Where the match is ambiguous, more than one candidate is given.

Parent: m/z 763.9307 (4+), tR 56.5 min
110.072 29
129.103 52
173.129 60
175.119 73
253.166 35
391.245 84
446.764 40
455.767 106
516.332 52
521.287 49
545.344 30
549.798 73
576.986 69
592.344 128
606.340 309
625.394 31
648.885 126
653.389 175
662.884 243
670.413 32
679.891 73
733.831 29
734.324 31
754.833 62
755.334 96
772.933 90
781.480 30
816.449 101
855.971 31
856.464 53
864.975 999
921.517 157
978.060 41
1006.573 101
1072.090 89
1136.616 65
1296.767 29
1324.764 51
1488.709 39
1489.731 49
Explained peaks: 175.119 = y1 +R; 545.344 = y5; 679.891 = y13^2; 772.933 = y14^2 +W; 816.449 = y15^2 +S; 864.975 = y16^2 +P; 576.986 = y16^3; 921.517 = y17^2 +I; 978.060 = y18^2 +I; 1006.573 = y19^2 +G; 1072.090 = y20^2 +M; 1136.616 = y21^2 +E; 516.332 = b4; 653.389 = b5 +H; 781.480 = b6 +K; 391.245 = b6^2; 455.767 = b7^2 +E; 521.287 = b8^2 +M; 549.798 = b9^2 +G; 606.340 = b10^2 +I; 1324.764 = b11 +I; 662.884 = b11^2; 855.971 = y16-H2O^2; 856.464 = y16-NH3^2; 253.166 = b2-NH3; 446.764 = b7-H2O^2; 625.394 = a5; 1296.767 = a11; 110.072 = Imm-H
Proposed peptide: IRFVHKEMGIIPSWGGTTRLVEIIGSR - firm
Mods: none
Formula: C138H226N40O36S
Precursor error: +4.3 ppm
Share of listed intensity explained: 82%
Protein match: Ethylmalonyl-CoA decarboxylase (ECHDC1, Q9NTX5)
Protein positions: 180-206
Neutral mass: 3051.694 Da
Residues the ladder does not order: I1-V4, G15-E22, I23-S26

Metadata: The sample was prepared from Homo sapiens. The peptides result from digestion with trypsin. Fragmentation by HCD.